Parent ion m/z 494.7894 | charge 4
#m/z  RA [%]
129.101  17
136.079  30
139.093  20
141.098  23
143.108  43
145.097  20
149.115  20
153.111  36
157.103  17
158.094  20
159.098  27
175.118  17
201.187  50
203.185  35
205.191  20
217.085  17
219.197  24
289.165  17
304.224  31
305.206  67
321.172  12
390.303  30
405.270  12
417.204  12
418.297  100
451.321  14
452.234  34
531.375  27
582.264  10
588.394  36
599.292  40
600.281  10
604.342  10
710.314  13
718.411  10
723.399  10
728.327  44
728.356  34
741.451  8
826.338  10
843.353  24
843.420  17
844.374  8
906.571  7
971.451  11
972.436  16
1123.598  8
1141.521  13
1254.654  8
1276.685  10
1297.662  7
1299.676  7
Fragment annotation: y(1) (175.118), y(2) (289.165), y(4) (599.292), y(5) (728.327), y(6) (843.353), y(9)^2 (723.399), b(1) (418.297), b(2) (531.375), b(3) (588.394), y(1)-NH3 (158.094), y(4)-NH3 (582.264), y(5)-H2O (710.314), y(6)-NH3 (826.338), a(1) (390.303)
Hits:
1) (+304.21)-IIGLK(+304.21)DEFYNR [near certain, 99%]
Theoretical neutral mass: 1975.1352 Da
Precursor error: -3.4 ppm
Bonds covered: 8 of 10
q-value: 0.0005

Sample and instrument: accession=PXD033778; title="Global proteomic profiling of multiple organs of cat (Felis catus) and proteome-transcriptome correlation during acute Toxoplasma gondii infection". Sample: Felis catus. Experimental condition: time: 7 days post-infection. Digestion protease: trypsin. The data come from TripleTOF 5600.